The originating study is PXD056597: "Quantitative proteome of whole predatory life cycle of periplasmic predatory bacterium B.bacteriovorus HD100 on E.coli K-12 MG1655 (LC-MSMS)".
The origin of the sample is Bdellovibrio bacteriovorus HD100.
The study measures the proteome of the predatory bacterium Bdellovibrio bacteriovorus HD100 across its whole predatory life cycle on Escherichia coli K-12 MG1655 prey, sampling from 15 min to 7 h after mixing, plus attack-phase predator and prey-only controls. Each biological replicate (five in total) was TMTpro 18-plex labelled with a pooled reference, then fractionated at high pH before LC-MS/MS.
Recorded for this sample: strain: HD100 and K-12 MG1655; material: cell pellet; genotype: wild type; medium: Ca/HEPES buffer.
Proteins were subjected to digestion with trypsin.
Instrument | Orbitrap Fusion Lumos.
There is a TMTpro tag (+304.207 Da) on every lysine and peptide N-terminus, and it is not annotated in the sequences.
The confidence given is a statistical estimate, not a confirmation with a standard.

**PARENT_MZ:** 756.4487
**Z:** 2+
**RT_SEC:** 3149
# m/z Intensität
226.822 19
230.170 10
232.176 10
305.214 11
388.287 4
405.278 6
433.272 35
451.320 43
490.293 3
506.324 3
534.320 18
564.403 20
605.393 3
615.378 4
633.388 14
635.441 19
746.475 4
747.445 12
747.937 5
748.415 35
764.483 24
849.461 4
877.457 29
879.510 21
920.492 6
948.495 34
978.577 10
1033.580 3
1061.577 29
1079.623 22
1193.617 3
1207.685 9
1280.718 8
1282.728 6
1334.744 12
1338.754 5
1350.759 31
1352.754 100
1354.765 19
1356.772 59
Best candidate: QTVDEALK, near certain, 99%
PTMs: only the fixed ones | Molecular formula: C54[13C]14H116N12[15N]4O21 | Error: -1.6 ppm | Share of listed intensity explained: 57% | Cleavages seen: 7 of 7 | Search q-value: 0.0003 | Protein: Maltose/maltodextrin-binding periplasmic protein (malE, P0AEX9) | Residues: 381-388 | Protein's organism: Escherichia coli | Order not fixed by the main ion series: none
Peaks accounted for: 451.320: y1 | 564.403: y2 | 635.441: y3 | 764.483: y4 | 879.510: y5 | 978.577: y6 | 1079.623: y7 | 433.272: b1 | 534.320: b2 | 633.388: b3 | 748.415: b4 | 877.457: b5 | 948.495: b6 | 1061.577: b7 | 746.475: y4-H2O | 615.378: b3-H2O | 405.278: a1 | 506.324: a2 | 605.393: a3 | 849.461: a5 | 1033.580: a7 | 747.445: precursor-H2O++ | 747.937: precursor-NH3++ | 305.214: tag ion